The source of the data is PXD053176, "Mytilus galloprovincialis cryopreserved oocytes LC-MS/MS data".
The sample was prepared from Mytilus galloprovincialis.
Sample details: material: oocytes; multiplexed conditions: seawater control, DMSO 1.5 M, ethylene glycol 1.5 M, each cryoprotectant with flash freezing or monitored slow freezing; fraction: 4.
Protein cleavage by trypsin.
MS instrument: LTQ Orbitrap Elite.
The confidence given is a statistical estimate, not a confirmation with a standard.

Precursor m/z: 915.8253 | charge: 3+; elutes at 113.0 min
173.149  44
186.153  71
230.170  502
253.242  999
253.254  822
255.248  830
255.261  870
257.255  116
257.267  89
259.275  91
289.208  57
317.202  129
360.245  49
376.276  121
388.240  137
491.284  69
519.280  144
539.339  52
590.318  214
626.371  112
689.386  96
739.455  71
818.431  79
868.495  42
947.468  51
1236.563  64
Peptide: (tmt)-SAMAVEESSDGINK(tmt)EISYK(tmt)
Confidence: confident, 99%
Alternative assignments: none close
Molecular formula: C110[13C]12H200N25[15N]3O40S
Monoisotopic mass: 2744.4511 Da
Intensity explained: 34%
Bond coverage: 13 of 18
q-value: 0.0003
Protein's organism: Mytilus galloprovincialis
Order not fixed by the main ion series: S8-D10, G11-K14
Assigned peaks: 376.276 = y1 | 539.339 = y2 | 626.371 = y3 | 739.455 = y4 | 868.495 = y5 | 317.202 = b1 | 388.240 = b2 | 519.280 = b3 | 590.318 = b4 | 689.386 = b5 | 818.431 = b6 | 947.468 = b7 | 1236.563 = b10 | 289.208 = a1 | 360.245 = a2 | 491.284 = a3 | 230.170 = cleaved tag